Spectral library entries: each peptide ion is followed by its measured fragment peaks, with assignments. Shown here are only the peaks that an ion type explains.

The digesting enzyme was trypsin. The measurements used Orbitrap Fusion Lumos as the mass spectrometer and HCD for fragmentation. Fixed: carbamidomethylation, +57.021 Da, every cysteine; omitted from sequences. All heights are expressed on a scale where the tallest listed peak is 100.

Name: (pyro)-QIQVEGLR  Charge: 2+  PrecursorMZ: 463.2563
1. 101.070|13.12 [Q immonium]
2. 158.091|6.25 [y1-NH3]
3. 175.118|24.45 [y1]
4. 187.070|3.25 [internal EG]
5. 197.127|62.16 [a2]
6. 225.122|21.22 [b2]
7. 229.116|3.28 [internal VE]
8. 242.148|4.78 [internal IQ]
9. 325.185|6.05 [a3]
10. 328.196|3.67 [y3-NH3]
11. 342.193|26.37 [y6-H2O^2+]
12. 345.222|69.04 [y3]
13. 353.180|68.85 [b3]
14. 452.249|5.14 [b4]
15. 456.254|15.88 [y4-H2O]
16. 474.264|100.00 [y4]
17. 573.332|83.15 [y5]
18. 683.378|4.38 [y6-H2O]
19. 684.363|26.25 [y6-NH3]
20. 701.388|16.26 [y6]
Reliability: firm